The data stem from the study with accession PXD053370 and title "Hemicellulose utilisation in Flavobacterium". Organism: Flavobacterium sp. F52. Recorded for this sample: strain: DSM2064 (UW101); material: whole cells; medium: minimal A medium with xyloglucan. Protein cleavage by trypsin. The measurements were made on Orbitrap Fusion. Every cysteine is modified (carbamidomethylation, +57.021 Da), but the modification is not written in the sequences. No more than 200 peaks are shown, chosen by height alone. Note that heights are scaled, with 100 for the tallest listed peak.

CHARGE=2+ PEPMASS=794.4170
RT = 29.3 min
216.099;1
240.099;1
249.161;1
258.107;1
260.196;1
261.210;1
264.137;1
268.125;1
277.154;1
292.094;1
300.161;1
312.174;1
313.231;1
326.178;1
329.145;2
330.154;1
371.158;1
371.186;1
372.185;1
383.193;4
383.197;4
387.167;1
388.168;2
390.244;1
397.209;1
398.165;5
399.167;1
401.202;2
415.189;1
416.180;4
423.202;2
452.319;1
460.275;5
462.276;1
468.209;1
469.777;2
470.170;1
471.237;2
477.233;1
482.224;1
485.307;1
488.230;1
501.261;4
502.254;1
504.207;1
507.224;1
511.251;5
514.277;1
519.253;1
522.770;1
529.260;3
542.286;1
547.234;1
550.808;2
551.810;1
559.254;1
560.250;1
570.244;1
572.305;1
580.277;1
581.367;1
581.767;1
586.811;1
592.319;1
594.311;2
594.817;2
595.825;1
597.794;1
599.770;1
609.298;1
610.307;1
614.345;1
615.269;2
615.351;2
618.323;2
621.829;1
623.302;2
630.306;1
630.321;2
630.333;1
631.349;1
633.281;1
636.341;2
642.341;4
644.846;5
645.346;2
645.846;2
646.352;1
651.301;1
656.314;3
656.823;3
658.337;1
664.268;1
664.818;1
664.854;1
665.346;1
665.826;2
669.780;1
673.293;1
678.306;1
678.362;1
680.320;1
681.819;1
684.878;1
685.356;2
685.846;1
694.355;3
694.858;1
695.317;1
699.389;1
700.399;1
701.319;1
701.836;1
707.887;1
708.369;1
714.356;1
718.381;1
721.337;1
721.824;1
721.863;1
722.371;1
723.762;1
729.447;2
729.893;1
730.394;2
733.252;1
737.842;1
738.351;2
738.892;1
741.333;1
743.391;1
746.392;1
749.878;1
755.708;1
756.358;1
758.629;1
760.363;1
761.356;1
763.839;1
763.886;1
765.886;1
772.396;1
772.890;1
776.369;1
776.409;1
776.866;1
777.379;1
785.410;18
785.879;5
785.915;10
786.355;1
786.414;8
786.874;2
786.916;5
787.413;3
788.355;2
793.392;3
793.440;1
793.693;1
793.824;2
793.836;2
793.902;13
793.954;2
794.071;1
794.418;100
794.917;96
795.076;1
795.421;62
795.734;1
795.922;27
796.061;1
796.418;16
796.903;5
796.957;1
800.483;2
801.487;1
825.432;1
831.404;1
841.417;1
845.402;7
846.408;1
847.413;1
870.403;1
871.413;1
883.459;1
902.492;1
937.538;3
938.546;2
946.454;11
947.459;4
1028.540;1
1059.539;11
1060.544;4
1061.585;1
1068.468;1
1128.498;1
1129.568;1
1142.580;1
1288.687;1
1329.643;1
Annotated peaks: y2 +LK at 260.196, y4 +AE at 460.275, y7 +GLV at 729.447, y8 +A at 800.483, y9 +H at 937.538, y10^2 +Y at 550.808, y12 +TS at 1288.687, y12^2 at 644.846, y14^2 +GI at 729.893, b4 at 401.202, b5 +S at 488.230, b6 +Y at 651.301, b7 +H at 788.355, b13^2 at 664.818, y10-NH3^2 at 542.286, y12-NH3^2 at 636.341, b4-H2O at 383.193, b6-H2O at 633.281, a6 at 623.302, a7 at 760.363, precursor-H2O^2 at 785.410, precursor^2 at 794.418, y12^2 iso1 at 645.346, y12^2 iso2 at 645.846, y12^2 iso3 at 646.352, y14^2 iso1 at 730.394, precursor-H2O^2 iso1 at 785.915, precursor-H2O^2 iso2 at 786.414, precursor-H2O^2 iso3 at 786.916, precursor^2 iso1 at 794.917, precursor^2 iso2 at 795.421, precursor^2 iso3 at 795.922, y8 iso1 at 801.487, y9 iso1 at 938.546
First choice: EGITSYHAGLVAELK [0.98]
Chemical formula: C71H114N18O23
Calculated monoisotopic mass: 1586.8304 Da
Error: -6.9 ppm
Intensity explained: 58%
Cleavages seen: 9 of 14
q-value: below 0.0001
Neutral mass: 1586.819 Da
Order not shown by the fragments: G2-I3, G9-V11, A12-E13, L14-K15